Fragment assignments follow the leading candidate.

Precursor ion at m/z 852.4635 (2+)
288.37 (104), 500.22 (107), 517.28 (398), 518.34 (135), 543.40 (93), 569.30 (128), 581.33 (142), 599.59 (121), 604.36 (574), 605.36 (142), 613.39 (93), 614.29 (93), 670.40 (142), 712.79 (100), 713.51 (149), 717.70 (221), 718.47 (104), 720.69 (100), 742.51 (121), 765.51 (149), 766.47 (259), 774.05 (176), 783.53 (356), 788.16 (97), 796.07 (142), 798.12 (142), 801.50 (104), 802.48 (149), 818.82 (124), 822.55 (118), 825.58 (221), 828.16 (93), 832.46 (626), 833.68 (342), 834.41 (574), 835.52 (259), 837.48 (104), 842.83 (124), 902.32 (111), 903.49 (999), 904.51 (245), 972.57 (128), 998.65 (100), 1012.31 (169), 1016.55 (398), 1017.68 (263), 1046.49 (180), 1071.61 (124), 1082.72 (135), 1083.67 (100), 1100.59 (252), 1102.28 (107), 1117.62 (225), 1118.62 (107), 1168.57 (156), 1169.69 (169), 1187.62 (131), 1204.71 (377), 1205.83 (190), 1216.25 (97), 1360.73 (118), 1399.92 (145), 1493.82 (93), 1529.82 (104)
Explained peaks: [(517.28, "y4"), (604.36, "y5"), (832.46, "y7"), (903.49, "y8"), (1016.55, "y9"), (1117.62, "y10"), (1204.71, "y11"), (796.07, "y15++"), (500.22, "b5"), (801.50, "b8"), (1100.59, "b11"), (1187.62, "b12"), (1529.82, "b15"), (569.30, "b6-H2O"), (670.40, "b7-H2O"), (1169.69, "b12-H2O"), (518.34, "y4 iso1"), (605.36, "y5 iso1"), (904.51, "y8 iso1"), (1017.68, "y9 iso1"), (1118.62, "y10 iso1"), (1205.83, "y11 iso1")]
Match: LASVESTLADLSTQLR
Confidence: 0.99
Elemental formula: C72H126N20O27; Calculated monoisotopic mass: 1702.9101 Da; Mass error: +1.4 ppm; Share of listed intensity explained: 48%; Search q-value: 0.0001; Residues whose order the peaks leave open: A2-E5, D10-L11, T13-L15

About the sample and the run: The study covers Bathymodiolus thermophilus and Bathymodiolus azoricus. Recorded for this sample: material: gill tissue. Peptides were generated by digestion with trypsin. Low-resolution MS/MS; allow 0.5 m/z on fragment masses.